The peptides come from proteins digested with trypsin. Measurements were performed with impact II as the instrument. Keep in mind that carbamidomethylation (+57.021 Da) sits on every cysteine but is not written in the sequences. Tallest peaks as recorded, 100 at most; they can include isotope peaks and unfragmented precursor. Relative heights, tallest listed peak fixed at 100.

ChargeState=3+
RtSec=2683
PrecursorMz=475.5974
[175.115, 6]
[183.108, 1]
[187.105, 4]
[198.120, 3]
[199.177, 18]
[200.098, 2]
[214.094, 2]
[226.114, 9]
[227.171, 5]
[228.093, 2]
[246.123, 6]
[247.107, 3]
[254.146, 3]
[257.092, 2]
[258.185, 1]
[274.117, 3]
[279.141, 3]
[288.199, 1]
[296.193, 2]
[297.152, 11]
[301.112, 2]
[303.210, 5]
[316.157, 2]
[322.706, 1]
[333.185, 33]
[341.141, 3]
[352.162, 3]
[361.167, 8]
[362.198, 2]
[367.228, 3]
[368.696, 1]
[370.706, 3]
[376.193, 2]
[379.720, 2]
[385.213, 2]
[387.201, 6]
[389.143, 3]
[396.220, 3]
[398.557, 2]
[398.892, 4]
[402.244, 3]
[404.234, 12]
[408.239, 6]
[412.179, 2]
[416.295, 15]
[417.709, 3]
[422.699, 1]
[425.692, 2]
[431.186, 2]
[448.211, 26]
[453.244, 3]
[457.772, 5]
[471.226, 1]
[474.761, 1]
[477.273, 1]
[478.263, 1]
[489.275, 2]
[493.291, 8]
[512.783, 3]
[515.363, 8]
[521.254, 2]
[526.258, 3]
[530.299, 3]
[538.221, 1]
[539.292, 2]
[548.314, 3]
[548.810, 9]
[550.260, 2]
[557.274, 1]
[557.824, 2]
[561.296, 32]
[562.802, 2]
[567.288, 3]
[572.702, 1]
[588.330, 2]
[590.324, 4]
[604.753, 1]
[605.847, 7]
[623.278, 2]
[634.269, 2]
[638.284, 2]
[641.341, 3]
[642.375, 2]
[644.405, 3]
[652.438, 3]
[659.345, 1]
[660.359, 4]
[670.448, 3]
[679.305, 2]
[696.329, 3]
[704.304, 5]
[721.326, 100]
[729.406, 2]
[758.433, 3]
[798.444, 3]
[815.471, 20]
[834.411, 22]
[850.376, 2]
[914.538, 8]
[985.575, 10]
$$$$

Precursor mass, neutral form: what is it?
1423.770 Da, obtained as 3 × (m/z − 1.00728).

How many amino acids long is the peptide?
It contains 13 residues.

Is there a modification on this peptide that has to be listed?
The answer is no.

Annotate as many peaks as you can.
175.115  y1
303.210  y2
416.295  y3
515.363  y4
258.185  y4^2+
644.405  y5
322.706  y5^2+
815.471  y7
408.239  y7^2+
914.538  y8
457.772  y8^2+
985.575  y9
493.291  y9^2+
605.847  y11^2+
404.234  y11^3+
798.444  y7-NH3
548.314  y10-H2O^2+
548.810  y10-NH3^2+
187.105  a2
297.152  internal PQA
301.112  internal GNE
396.220  internal PQAV
412.179  internal DPQA
453.244  internal PQAVG
567.288  internal PQAVGN

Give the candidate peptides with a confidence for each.
VDPQAVGNEVLKR
How sure: 0.99